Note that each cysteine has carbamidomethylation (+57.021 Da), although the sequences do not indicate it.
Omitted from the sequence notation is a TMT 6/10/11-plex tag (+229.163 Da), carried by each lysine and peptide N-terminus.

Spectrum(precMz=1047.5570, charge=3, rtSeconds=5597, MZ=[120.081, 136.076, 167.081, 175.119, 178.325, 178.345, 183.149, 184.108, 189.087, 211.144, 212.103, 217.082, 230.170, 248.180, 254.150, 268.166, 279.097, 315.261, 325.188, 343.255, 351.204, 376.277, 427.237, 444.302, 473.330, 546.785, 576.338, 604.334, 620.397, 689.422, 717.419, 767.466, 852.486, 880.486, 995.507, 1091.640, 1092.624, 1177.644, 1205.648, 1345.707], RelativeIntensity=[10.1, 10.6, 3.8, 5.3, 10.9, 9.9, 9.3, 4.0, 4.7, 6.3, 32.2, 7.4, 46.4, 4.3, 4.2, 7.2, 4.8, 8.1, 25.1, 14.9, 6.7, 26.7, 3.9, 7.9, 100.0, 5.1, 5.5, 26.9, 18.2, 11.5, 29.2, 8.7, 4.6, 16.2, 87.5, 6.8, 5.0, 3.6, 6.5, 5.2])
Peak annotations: 376.277 y1 +K, 473.330 y2 +P, 620.397 y3 +F, 767.466 y4 +F, 1091.640 y7 +PNL, 343.255 b1 +I, 444.302 b2 +T, 604.334 b3 +C, 717.419 b4 +I, 880.486 b5 +Y, 995.507 b6 +D, 1205.648 b8 +PL, 1345.707 b10-H2O, 315.261 a1, 576.338 a3, 689.422 a4, 852.486 a5, 1177.644 a8, 183.149 internal-PL-CO, 184.108 internal-PN-CO, 189.087 internal-SE-CO, 211.144 internal-PL, 212.103 internal-PN, 217.082 internal-SE, 268.166 internal-PLG, 279.097 internal-YD, 325.188 internal-LPN, 120.081 F immonium, 136.076 Y immonium, 230.170 whole tag
Suggested sequence: ITCIYDPLGTISEEDLPNLFFPK, 99%
PTMs: only the fixed ones
Formula: C140[13C]8H228N28[15N]2O42S
Mass error: -2.1 ppm
Explained intensity: 90%
Bond coverage: 12 of 22
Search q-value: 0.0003
Protein: Olfactomedin-like protein 1 (OLFML1, Q6UWY5)
Protein positions: 341-363

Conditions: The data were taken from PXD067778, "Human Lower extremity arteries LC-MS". Taxonomy: Homo sapiens. Experimental condition: material: lower extremity artery. Peptides were generated by digestion with trypsin. Spectra from TripleTOF 5600, fragmentation method HCD.